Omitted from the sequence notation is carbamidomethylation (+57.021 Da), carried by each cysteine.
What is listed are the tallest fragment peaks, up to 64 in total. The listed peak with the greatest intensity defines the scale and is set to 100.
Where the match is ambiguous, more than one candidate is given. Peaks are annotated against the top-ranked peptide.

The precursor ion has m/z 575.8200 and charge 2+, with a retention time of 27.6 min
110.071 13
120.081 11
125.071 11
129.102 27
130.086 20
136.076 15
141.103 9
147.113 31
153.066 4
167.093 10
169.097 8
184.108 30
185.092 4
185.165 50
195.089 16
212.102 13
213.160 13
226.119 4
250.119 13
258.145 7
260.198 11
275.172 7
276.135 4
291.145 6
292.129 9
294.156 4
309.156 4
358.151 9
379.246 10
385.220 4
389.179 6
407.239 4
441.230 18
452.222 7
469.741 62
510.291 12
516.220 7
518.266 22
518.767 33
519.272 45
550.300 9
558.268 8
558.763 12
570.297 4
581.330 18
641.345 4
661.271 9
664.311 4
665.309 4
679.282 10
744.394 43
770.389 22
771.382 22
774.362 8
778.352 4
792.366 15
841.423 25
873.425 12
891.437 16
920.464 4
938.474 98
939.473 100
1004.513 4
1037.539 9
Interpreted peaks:
  147.11 y1 +K
  260.20 y2 +I
  510.29 y4 +SY
  581.33 y5 +A
  744.39 y6 +Y
  441.23 y7^2+ +H
  938.47 y8 +G
  469.74 y8^2+
  1037.54 y9 +V
  519.27 y9^2+
  213.16 b2 +IV
  407.24 b4 +GH
  570.30 b5 +Y
  641.35 b6 +A
  891.44 b8 +SY
  1004.51 b9 +I
  129.10 y1-18
  130.09 y1-17
  920.46 y8-18
  873.43 b8-18
  185.17 a2
  379.25 a4
  167.09 internal-GH-28
  195.09 internal-GH
  294.16 internal-VGH
  358.15 internal-GHY
  110.07 imm. H
  136.08 imm. Y
  939.47 y8 M+1
Possible identities:
- IVGHYASYIK	90%
PTMs: none; Theoretical neutral mass: 1149.6182 Da; Precursor error: +6.3 ppm; Share of listed intensity explained: 65%; Bonds covered: 8 of 9; From protein: DENN domain-containing protein 2D (DENND2D, Q9H6A0); Species: Homo sapiens; Residues the ladder does not order: S7-Y8
Likely also present: NPPAGYFQQK (2+, m/z 575.29): b2 212.10, y2 275.17, b3 309.16, y4 550.30, y6 770.39, y7 841.42

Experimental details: Organism of origin: Homo sapiens. Enzymatic digestion was performed using trypsin. Fragmentation = HCD.